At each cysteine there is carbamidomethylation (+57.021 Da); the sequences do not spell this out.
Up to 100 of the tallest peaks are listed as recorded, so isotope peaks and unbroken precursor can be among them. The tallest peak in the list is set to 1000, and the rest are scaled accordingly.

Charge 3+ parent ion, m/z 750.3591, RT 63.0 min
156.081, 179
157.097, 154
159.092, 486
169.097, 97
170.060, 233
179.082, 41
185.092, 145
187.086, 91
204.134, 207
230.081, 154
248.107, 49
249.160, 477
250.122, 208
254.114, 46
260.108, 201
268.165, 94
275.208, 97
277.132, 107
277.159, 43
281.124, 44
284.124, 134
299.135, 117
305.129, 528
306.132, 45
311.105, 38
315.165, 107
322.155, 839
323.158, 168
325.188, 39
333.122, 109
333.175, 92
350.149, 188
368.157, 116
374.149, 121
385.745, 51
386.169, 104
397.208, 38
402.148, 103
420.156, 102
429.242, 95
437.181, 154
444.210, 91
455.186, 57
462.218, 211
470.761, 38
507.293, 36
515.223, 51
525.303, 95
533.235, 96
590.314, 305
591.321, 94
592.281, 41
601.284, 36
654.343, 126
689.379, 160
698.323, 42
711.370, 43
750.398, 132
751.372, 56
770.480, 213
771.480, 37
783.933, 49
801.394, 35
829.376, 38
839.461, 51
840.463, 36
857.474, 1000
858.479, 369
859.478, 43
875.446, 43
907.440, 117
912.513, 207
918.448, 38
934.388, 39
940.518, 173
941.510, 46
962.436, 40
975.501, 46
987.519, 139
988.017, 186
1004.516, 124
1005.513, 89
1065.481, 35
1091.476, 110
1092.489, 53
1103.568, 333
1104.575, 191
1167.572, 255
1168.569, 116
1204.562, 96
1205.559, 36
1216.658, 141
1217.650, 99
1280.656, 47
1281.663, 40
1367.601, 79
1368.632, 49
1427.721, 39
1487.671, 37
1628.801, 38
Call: WYSPSNSFIYM(ox)PAVKEEGK, firm
PTMs: oxidation on M11 | Molecular formula: C104H149N23O31S | Calculated mass: 2248.0511 Da | Precursor error: +2.0 ppm | Bonds covered: 13 of 18 | Protein's organism: Dreissena polymorpha | Order taken from the database: W1-Y2, P4-S5, N6-S7, P12-A13, G18-K19
Fragment matches: 159.092: imm W; 204.134: y2; 268.165: PAV internal; 281.124: PSN-18 internal; 299.135: PSN internal; 315.165: y3-18; 322.155: a2; 323.158: a2 M+1; 333.175: y3; 350.149: b2; 386.169: SPSN internal; 429.242: y8(2+); 437.181: b3; 444.210: y4-18; 462.218: y4; 525.303: PAVKE internal; 533.235: PSNSF internal; 590.314: y5; 591.321: y5 M+1; 654.343: PAVKEE internal; 689.379: y6; 839.461: y8-18; 840.463: y8-18 M+1; 857.474: y8; 858.479: y8 M+1; 859.478: y8 M+2; 1004.516: y9; 1005.513: y9 M+1; 1065.481: b9-17; 1103.568: y10-64; 1104.575: y10-64 M+1; 1167.572: y10; 1168.569: y10 M+1; 1216.658: y11-64; 1280.656: y11; 1281.663: y11 M+1; 1427.721: y12; 1628.801: y14

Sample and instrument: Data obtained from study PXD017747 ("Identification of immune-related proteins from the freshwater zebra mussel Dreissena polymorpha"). Source organism: Dreissena polymorpha. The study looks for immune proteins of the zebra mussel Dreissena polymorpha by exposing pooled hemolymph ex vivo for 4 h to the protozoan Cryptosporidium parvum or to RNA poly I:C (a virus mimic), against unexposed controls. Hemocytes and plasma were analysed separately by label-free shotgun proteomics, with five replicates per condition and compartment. Cleaved with trypsin. Instrument for these spectra: Q Exactive HF.